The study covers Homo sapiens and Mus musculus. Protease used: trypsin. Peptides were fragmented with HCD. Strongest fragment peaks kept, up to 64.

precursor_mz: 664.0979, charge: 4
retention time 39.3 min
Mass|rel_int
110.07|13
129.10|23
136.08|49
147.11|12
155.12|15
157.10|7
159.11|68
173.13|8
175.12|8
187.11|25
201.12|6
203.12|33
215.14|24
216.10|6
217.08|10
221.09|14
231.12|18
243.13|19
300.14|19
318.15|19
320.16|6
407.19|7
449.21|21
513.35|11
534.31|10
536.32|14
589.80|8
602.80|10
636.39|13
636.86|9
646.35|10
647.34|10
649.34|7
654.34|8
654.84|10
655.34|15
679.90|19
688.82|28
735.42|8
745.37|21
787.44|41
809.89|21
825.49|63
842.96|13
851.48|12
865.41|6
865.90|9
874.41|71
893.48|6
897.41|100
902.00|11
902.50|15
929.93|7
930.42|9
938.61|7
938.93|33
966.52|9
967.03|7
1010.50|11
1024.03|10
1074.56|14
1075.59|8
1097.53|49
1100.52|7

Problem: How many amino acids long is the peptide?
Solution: It has 24 residues.

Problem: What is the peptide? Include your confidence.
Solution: SVYGVTDETQSQSPVHIPSQPIRK (confidence 0.90)

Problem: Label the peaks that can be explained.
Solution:
m/z 147.11: y1
m/z 513.35: y4
m/z 825.49: y7
m/z 679.90: y12²⁺
m/z 787.44: y14²⁺
m/z 851.48: y15²⁺
m/z 902.00: y16²⁺
m/z 966.52: y17²⁺
m/z 1024.03: y18²⁺
m/z 1074.56: y19²⁺
m/z 187.11: b2
m/z 407.19: b4
m/z 129.10: y1-H2O
m/z 842.96: y15-NH3²⁺
m/z 893.48: y16-NH3²⁺
m/z 159.11: a2
m/z 320.16: internal VYG
m/z 110.07: imm H
m/z 136.08: imm Y
m/z 902.50: y16²⁺ isotope